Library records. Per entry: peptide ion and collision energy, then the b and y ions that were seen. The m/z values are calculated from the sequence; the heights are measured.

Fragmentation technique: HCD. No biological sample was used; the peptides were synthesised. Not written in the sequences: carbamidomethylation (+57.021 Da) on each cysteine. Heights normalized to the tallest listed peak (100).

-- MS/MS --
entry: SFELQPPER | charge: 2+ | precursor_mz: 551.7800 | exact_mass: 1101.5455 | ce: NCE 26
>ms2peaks
868.452 : 36 y(7); 739.410 : 27 y(6); 626.326 : 30 y(5); 605.293 : 6 b(5);
498.267 : 100 y(4); 477.234 : 13 b(4); 434.730 : 1 y(7)++; 401.214 : 3 y(3);
370.208 : 1 y(6)++; 364.150 : 38 b(3); 249.637 : 1 y(4)++; 235.108 : 28 b(2);
175.119 : 3 y(1)

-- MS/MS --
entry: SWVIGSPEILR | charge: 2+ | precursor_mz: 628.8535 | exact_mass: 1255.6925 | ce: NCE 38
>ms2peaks
983.588 : 25 y(9); 969.504 : 1 b(9); 884.520 : 42 y(8); 771.436 : 49 y(7);
714.414 : 8 y(6); 627.382 : 11 y(5); 543.293 : 1 b(5); 530.330 : 1 y(4);
486.271 : 1 b(4); 401.287 : 7 y(3); 373.187 : 12 b(3); 357.711 : 1 y(6)++;
314.195 : 1 y(5)++; 288.203 : 2 y(2); 274.119 : 100 b(2); 175.119 : 11 y(1)

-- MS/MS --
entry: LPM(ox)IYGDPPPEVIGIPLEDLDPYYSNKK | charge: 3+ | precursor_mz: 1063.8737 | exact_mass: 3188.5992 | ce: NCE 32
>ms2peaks
1751.885 : 6 y(15); 1581.780 : 50 y(13); 1495.750 : 6 b(14); 1484.727 : 3 y(12);
1371.643 : 8 y(11); 1325.645 : 11 b(12); 1242.600 : 9 y(10); 1226.576 : 25 b(11);
1192.623 : 11 y(21)++; 1144.096 : 3 y(20)++; 1127.573 : 9 y(9); 1014.489 : 12 y(8);
1000.481 : 7 b(9); 903.428 : 13 b(8); 899.462 : 100 y(7); 876.446 : 3 y(15)++;
847.935 : 2 y(14)++; 806.375 : 69 b(7); 802.409 : 3 y(6); 791.393 : 35 y(13)++;
742.867 : 2 y(12)++; 686.325 : 2 y(11)++; 639.346 : 11 y(5); 476.283 : 14 y(4);
471.264 : 14 b(4); 450.235 : 5 y(7)++; 389.251 : 5 y(3); 358.180 : 17 b(3);
275.208 : 3 y(2); 211.144 : 18 b(2); 147.113 : 3 y(1)

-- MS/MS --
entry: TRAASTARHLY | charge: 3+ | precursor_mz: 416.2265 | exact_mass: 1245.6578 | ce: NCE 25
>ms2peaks
815.448 : 2 b(8); 760.410 : 1 y(6); 659.362 : 4 y(5); 588.325 : 4 y(4);
588.310 : 4 b(6); 573.312 : 1 y(10)++; 533.299 : 42 b(10)++; 495.262 : 1 y(9)++;
487.262 : 3 b(5); 476.757 : 100 b(9)++; 424.225 : 1 y(7)++; 408.228 : 13 b(8)++;
400.230 : 4 b(4); 380.709 : 1 y(6)++; 330.185 : 1 y(5)++; 295.165 : 9 y(2);
182.081 : 16 y(1)